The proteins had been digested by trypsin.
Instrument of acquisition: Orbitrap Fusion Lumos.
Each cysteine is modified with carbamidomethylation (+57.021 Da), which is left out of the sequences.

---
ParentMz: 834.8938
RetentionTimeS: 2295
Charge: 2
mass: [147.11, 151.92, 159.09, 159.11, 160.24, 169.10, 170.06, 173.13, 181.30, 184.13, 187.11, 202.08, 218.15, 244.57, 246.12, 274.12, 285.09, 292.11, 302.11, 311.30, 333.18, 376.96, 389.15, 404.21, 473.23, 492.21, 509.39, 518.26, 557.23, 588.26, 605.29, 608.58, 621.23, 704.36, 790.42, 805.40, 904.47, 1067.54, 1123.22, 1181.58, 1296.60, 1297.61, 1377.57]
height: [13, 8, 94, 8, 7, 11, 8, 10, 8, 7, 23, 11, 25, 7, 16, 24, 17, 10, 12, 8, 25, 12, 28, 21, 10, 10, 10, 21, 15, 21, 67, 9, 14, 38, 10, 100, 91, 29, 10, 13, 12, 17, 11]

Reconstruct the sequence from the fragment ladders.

Taking the precursor at m/z 834.8938 with its charge of 2+, we get a neutral mass of 1667.773 Da.

Reading the y ions from the C-terminus, with water plus a proton (19.018) as the start:
y1 147.11: +128.09 = K
y2 218.15: +71.04 = A
y3 333.18: +115.03 = D
y4 404.21: +71.03 = A
y5 518.26: +114.05 = N
y6 605.29: +87.03 = S
y7 704.36: +99.07 = V
y8 805.40: +101.04 = T
y9 904.47: +99.07 = V
y10 1067.54: +163.07 = Y
y11 1181.58: +114.04 = N
y12 1296.60: +115.02 = D
MH+ minus the last y ion: 372.18 = an unresolved gap

Reading, N- to C-terminus: <372.18>DNYVTVSNADAK (unresolved stretches are given as masses).

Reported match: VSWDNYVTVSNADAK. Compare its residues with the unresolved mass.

VSW weighs 372.180, for the gap of 372.18.
The whole peptide comes to 1667.779 Da, against 1667.773 measured.

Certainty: near certain
Peak assignments:
- y1, 147.11
- y2, 218.15
- y3, 333.18
- y4, 404.21
- y5, 518.26
- y6, 605.29
- y7, 704.36
- y8, 805.40
- y9, 904.47
- y10, 1067.54
- y11, 1181.58
- y12, 1296.60
- b2, 187.11
- y6-NH3, 588.26
- b2-H2O, 169.10
- a2, 159.11
- internal-SN, 202.08
- internal-SW-CO, 246.12
- internal-SW, 274.12
- internal-WD, 302.11
- internal-SWD, 389.15
- internal-DNYV, 492.21
- immonium W, 159.09
- y12+i, 1297.61